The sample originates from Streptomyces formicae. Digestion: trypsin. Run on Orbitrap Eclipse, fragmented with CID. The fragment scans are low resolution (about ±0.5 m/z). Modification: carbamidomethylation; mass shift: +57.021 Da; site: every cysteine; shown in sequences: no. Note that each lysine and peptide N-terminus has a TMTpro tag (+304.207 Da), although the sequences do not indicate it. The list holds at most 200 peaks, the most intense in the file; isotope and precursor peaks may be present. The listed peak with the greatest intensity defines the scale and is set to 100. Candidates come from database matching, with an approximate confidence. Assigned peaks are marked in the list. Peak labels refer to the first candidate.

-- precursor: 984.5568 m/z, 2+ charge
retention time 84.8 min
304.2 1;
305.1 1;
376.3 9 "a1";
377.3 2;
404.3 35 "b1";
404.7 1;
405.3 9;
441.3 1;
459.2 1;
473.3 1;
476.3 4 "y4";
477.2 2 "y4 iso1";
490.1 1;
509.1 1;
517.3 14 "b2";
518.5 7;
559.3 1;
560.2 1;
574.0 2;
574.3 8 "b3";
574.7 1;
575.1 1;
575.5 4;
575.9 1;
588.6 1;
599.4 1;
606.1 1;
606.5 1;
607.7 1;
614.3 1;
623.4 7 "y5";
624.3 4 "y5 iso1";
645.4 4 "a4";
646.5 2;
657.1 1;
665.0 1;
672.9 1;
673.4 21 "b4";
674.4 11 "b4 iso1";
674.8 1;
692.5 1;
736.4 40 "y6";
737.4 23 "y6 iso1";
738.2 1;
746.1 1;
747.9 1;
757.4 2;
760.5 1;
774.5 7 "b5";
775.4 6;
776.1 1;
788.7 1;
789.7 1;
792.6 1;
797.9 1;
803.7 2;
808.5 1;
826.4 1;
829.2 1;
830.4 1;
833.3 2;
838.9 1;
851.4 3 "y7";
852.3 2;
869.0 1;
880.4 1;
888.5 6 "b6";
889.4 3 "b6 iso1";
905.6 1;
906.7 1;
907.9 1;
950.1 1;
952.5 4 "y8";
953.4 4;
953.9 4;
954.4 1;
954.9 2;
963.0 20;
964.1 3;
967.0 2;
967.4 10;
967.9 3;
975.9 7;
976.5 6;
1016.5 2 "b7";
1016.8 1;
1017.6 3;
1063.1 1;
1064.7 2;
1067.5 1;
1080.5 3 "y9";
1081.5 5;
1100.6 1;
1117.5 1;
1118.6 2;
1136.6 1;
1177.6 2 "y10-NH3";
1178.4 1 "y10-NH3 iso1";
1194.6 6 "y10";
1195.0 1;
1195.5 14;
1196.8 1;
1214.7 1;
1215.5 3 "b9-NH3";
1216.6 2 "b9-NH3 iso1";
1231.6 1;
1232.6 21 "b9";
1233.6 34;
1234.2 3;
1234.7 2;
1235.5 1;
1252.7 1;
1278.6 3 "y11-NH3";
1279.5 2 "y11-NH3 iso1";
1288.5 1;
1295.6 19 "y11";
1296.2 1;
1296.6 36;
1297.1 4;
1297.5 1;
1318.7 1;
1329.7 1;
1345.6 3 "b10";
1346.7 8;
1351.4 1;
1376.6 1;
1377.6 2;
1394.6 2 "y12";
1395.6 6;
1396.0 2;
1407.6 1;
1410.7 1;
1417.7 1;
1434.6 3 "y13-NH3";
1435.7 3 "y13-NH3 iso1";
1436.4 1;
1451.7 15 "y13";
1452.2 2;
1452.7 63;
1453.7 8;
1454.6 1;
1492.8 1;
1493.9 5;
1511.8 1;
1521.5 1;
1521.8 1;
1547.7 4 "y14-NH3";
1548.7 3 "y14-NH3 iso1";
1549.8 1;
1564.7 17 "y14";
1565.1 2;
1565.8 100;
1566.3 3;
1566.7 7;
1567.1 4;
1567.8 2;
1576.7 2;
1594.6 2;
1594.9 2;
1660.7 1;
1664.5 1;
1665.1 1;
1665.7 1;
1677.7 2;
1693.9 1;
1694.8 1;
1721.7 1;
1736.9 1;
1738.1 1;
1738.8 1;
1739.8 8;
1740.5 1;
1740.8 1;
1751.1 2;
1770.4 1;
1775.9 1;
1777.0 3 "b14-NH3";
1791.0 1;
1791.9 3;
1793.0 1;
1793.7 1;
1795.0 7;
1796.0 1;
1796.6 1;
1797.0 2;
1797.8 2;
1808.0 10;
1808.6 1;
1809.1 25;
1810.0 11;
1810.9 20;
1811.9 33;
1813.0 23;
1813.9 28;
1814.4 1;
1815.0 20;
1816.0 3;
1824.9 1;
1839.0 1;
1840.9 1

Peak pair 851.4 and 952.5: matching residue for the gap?
Observed difference: 101.1. Matching residue: threonine (T). Residue mass: 101.0.

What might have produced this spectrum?
1. VLGVTNQTDLFTTVR: confident, 99%

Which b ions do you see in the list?
b1, b2, b3, b4, b5, b6, b7, b9 and b10.